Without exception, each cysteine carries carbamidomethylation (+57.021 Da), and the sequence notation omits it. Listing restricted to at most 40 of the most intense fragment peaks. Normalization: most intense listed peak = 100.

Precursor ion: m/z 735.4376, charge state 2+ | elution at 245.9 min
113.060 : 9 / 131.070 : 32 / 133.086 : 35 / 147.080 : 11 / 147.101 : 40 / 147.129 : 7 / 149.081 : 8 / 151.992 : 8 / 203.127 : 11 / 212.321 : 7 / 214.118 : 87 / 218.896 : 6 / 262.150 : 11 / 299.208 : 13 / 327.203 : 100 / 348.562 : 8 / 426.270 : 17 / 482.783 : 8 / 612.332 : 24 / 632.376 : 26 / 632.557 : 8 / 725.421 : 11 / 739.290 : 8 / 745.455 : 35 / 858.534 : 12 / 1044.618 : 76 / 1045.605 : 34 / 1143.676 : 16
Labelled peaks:
b3: 327.203
b2: 214.118
y10: 1044.618
y7: 745.455
y6: 632.376
b6: 612.332
b4: 426.270
y11: 1143.676
a3: 299.208
y8: 858.534
y2: 262.150
b7: 725.421
Possible sequences:
1. [Carbamyl]-GLLVGEILSAVLSR, probability 90%
Elemental formula: C65H116N18O20
Mass error: -0.5 ppm
Stretches of unproven order: G1-L2, G5-E6, S9-L12, S13-R14

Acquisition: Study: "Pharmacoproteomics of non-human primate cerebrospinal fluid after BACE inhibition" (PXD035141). This sample is of Macaca mulatta origin. Pharmacoproteomics of rhesus macaque cerebrospinal fluid after a single oral dose of the BACE inhibitor MBI-4 or vehicle, to find in vivo BACE1 substrates. CSF was sampled before dosing and at 12 and 24 h after dosing, with three animals per dose level. Conditions of this sample: material: cerebrospinal fluid. The digest was prepared with trypsin. Measured on Q Exactive (HCD).